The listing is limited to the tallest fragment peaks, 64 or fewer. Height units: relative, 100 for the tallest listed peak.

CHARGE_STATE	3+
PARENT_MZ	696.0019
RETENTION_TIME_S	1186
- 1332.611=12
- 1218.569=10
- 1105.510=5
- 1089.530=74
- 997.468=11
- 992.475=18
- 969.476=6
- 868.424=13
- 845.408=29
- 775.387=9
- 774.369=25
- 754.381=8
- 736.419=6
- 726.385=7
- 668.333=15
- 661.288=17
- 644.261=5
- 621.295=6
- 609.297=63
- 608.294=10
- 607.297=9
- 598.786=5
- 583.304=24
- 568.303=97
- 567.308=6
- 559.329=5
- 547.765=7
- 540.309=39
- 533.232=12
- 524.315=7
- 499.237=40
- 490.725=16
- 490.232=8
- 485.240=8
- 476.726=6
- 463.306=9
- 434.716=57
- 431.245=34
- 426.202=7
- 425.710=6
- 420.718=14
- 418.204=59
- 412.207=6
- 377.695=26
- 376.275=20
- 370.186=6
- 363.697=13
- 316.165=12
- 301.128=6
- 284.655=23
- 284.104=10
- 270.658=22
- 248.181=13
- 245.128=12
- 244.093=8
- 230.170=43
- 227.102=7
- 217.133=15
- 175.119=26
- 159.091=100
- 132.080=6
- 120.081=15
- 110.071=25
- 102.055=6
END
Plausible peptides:
1. [+229.1629]-SGGHWNEPFALQDGGER (prob. 0.99)
PTMs: a TMT 6/10/11-plex tag on the N-terminus
Share of listed intensity explained: 76%
Source protein: Non-lysosomal glucosylceramidase (GBA2, A0A8V0Y789)
Protein positions: 241-257
Precursor neutral mass: 2084.984 Da
Order taken from the database: S1-G3, G14-E16
Identified fragments: immonium E (102.055), immonium H (110.071), immonium F (120.081), immonium W (159.091), y1 (175.119), internal PF-28 (217.133), internal EP (227.102), whole tag (230.170), internal NE (244.093), internal PF (245.128), b4^2 (284.655), internal WN (301.128), internal PFA (316.165), b5^2 (377.695), y4 (418.204), b6-18^2 (425.710), b6-17^2 (426.202), b3 (431.245), b6^2 (434.716), b7-18^2 (490.232), b7-17^2 (490.725), b7^2 (499.237), y5 (533.232), a4 (540.309), b8^2 (547.765), b4 (568.303), b9^2 (621.295), y6-17 (644.261), y6 (661.288), a5 (726.385), b5 (754.381), y7 (774.369), y8 (845.408), b6 (868.424), a7 (969.476), y9 (992.475), b7 (997.468), y10 (1089.530), y11 (1218.569), y12 (1332.611)

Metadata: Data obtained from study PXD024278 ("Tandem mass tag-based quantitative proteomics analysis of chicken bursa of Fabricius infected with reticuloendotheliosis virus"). The sample material stems from Gallus gallus. Recorded for this sample: strain: specific-pathogen-free chicken; material: bursa of Fabricius; fraction: 5. Proteolysis was carried out with trypsin. Acquired on Q Exactive Plus with HCD.